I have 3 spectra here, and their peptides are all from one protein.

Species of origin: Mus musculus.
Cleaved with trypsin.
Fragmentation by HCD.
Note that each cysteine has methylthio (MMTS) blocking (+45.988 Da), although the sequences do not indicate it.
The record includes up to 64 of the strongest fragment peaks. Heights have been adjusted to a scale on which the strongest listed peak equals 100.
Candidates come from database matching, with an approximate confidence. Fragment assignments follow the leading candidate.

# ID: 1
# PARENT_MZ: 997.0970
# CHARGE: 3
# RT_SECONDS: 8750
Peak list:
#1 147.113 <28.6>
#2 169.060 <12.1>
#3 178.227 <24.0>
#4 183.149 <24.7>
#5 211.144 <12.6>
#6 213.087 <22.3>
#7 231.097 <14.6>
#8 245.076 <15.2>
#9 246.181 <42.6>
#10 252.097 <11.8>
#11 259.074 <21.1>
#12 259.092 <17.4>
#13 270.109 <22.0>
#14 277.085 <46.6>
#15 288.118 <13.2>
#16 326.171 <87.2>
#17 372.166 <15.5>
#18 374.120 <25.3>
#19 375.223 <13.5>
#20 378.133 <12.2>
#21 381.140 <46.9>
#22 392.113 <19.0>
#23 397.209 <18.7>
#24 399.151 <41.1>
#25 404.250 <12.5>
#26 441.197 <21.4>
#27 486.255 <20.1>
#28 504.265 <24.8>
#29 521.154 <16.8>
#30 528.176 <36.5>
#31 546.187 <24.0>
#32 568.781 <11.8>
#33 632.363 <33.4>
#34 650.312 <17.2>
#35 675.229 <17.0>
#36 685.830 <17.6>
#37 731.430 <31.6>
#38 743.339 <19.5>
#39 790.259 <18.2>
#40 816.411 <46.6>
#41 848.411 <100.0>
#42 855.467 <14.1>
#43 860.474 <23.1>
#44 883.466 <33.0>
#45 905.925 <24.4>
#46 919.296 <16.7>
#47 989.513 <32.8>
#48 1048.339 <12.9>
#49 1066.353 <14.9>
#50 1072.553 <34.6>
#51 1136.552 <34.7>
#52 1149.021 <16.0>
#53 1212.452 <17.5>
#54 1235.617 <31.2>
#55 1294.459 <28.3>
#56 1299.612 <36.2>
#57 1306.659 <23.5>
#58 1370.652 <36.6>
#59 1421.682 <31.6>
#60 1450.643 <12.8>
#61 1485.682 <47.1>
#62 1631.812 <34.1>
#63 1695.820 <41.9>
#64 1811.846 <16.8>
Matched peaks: y1 +K = 147.113; y2 +V = 246.181; y3 +E = 375.223; y4 +E = 504.265; y5 +K = 632.363; y6 +V = 731.430; y7 +E = 860.474; y8 +E = 989.513; y9 +M[Oxidation] = 1136.552; y9++ = 568.781; y10 +Y = 1299.612; y10++ = 650.312; y11 +A = 1370.652; y11++ = 685.830; y12 +D = 1485.682; y12++ = 743.339; y14 +PL = 1695.820; y14++ = 848.411; y15++ +D = 905.925; y19++ = 1149.021; b3 +EGT = 288.118; b9 = 1066.353; b11 +LD = 1294.459; y4-H2O = 486.255; y9-CH4SO = 1072.553; y10-CH4SO = 1235.617; y11-CH4SO = 1306.659; y12-CH4SO = 1421.682; y14-CH4SO = 1631.812; y14-CH4SO++ = 816.411; b2-H2O = 169.060; b3-H2O = 270.109; b4-H2O = 399.151; b5-H2O = 546.187; b6-H2O = 675.229; b7-H2O = 790.259; b8-H2O = 919.296; b9-H2O = 1048.339; internal PL-CO = 183.149; internal PL = 211.144; internal DP = 213.087; internal TE = 231.097; internal ED = 245.076; internal EM[Oxidation]-H2O = 259.074; internal EE = 259.092; internal EM[Oxidation] = 277.085; internal LDP = 326.171; internal EDE = 374.120; internal TEM[Oxidation] = 378.133; internal M[Oxidation]ED = 392.113; internal PLDA = 397.209; internal DPLD = 441.197; internal EM[Oxidation]ED = 521.154
Interpretation: EGTEM[Oxidation]EDEELDPLDAYM[Oxidation]EEVKEEVK
Match confidence: 99%
Lower-ranked matches: none found

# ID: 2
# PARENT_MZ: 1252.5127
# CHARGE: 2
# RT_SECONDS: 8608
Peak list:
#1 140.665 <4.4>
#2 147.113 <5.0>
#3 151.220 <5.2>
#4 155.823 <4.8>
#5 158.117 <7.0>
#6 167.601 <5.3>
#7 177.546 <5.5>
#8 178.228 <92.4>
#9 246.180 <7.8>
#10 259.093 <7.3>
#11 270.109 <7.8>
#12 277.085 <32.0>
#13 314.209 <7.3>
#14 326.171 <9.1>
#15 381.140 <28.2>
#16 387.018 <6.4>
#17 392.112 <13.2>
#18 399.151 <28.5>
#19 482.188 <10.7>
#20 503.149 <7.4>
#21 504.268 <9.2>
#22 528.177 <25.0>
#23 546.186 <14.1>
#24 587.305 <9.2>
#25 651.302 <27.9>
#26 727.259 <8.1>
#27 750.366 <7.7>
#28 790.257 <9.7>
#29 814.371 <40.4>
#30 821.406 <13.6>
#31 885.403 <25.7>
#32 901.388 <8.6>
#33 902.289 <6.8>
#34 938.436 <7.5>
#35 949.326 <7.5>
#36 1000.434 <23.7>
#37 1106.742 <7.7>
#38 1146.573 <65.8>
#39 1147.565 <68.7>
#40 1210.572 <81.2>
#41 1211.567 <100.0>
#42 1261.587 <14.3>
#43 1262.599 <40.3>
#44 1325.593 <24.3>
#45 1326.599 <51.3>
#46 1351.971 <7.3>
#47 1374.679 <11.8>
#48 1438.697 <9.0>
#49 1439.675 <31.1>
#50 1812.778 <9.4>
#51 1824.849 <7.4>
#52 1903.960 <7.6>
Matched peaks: y1 +K = 147.113; y2 +V = 246.180; y4 +EE = 504.268; y5 +M[Oxidation] = 651.302; y6 +Y = 814.371; y7 +A = 885.403; y8 +D = 1000.434; y10 +PL = 1210.572; y11 +D = 1325.593; y12 +L = 1438.697; y5-CH4SO = 587.305; y6-CH4SO = 750.366; y7-CH4SO = 821.406; y10-CH4SO = 1146.573; y12-CH4SO = 1374.679; b3-H2O = 270.109; b4-H2O = 399.151; b5-H2O = 546.186; b7-H2O = 790.257; internal LDP = 326.171; internal M[Oxidation]ED = 392.112; y10 isotope = 1211.567
Interpretation: EGTEM[Oxidation]EDEELDPLDAYM[Oxidation]EEVK
Match confidence: 99%
Lower-ranked matches: none found

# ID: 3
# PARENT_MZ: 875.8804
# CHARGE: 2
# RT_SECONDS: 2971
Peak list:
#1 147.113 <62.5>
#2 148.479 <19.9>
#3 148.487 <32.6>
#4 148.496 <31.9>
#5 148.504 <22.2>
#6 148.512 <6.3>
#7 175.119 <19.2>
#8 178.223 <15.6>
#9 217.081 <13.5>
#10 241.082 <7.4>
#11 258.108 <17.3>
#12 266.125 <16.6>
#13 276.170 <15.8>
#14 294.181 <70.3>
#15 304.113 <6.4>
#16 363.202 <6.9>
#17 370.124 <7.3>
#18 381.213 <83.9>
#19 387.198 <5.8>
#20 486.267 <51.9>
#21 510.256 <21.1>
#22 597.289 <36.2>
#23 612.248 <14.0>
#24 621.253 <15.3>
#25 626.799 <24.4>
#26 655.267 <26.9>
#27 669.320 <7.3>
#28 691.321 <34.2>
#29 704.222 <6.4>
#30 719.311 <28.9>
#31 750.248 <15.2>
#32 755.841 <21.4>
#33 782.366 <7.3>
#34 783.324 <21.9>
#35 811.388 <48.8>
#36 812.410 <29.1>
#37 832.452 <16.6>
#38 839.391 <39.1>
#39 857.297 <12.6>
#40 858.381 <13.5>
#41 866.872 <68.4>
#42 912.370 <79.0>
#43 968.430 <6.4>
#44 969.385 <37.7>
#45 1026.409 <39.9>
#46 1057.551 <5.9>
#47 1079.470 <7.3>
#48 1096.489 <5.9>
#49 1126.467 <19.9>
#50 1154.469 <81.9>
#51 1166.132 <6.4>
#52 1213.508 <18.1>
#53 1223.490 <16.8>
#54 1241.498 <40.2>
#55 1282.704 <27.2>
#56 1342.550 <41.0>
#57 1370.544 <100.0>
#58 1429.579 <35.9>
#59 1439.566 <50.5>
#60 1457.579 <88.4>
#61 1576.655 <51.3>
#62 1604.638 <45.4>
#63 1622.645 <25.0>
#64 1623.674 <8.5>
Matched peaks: y1 +K = 147.113; y2 +F = 294.181; y3 +S = 381.213; y4 +E = 510.256; y5 +S = 597.289; y7 +GQ = 782.366; y8 +G = 839.391; y9 +E = 968.430; y10 +Q = 1096.489; y11++ +R = 626.799; y12++ +E = 691.321; y13++ +E = 755.841; b2 +[Gln->pyro-Glu]-QE = 241.082; b3 +E = 370.124; b5 +ER = 655.267; b6 +Q = 783.324; b7 +E = 912.370; b8 +G = 969.385; b9 +G = 1026.409; b10 +Q = 1154.469; b11 +S = 1241.498; b11++ = 621.253; b12 +E = 1370.544; b13 +S = 1457.579; b14 +F = 1604.638; y2-H2O = 276.170; y3-H2O = 363.202; y10-NH3 = 1079.470; b11-H2O = 1223.490; b11-H2O++ = 612.248; b13-H2O = 1439.566; a10 = 1126.467; a11 = 1213.508; a12 = 1342.550; a13 = 1429.579; a14 = 1576.655; parent-H2O++ = 866.872; internal SE = 217.081; internal QE = 258.108; internal SES = 304.113
Interpretation: [Gln->pyro-Glu]-QEEERQEGGQSESFK
Match confidence: 99%
Lower-ranked matches: none found

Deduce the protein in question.
Probable ATP-dependent RNA helicase DDX46 (Ddx46, Q569Z5).

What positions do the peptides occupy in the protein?
EGTEMEDEELDPLDAYMEEVK (216-236), EGTEMEDEELDPLDAYMEEVKEEVK (216-240), QEEERQEGGQSESFK (917-931).

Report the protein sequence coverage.
Of 1032 residues, they cover 40 (4%).